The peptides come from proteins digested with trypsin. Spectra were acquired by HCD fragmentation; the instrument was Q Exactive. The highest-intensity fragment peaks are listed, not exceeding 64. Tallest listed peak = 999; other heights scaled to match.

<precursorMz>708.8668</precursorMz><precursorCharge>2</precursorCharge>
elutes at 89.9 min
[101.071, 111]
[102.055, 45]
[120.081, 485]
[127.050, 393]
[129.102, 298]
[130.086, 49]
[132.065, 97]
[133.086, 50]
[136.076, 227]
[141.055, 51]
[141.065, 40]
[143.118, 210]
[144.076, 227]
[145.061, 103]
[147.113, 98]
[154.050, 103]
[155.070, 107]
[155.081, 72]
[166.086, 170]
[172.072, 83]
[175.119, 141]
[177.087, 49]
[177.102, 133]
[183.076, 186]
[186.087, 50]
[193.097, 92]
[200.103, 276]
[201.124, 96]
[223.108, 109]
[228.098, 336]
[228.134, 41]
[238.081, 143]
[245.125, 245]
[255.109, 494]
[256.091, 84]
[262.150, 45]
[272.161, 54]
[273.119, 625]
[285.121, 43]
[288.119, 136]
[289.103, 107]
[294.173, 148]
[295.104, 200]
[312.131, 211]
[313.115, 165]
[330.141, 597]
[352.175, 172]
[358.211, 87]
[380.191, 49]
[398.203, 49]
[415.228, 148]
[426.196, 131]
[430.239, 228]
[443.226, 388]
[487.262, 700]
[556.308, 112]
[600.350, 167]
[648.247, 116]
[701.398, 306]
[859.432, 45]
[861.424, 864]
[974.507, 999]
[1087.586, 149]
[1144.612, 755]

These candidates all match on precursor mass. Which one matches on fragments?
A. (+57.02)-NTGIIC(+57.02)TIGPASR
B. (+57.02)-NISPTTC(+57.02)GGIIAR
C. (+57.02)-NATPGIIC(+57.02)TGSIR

A: (+57.02)-NTGIIC(+57.02)TIGPASR. Per candidate, the matched b and y ions number 15 for A, 2 for B and 2 for C.

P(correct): 85%
Fragment ions:
- y9, 974.507
- y8, 861.424
- y11, 1144.612
- y5, 487.262
- b2, 273.119
- b3, 330.141
- b2-H2O, 255.109
- b4, 443.226
- y7, 701.398
- a2, 245.125
- y4, 430.239
- a1, 144.076
- b3-H2O, 312.131
- y6, 600.350
- b3-NH3, 313.115
- y10, 1087.586
- a4, 415.228
- y1, 175.119
- b4-NH3, 426.196
- b5, 556.308
- b2-NH3, 256.091
- b1, 172.072
- internal GP, 155.081
- internal TGI, 272.161
- y2, 262.150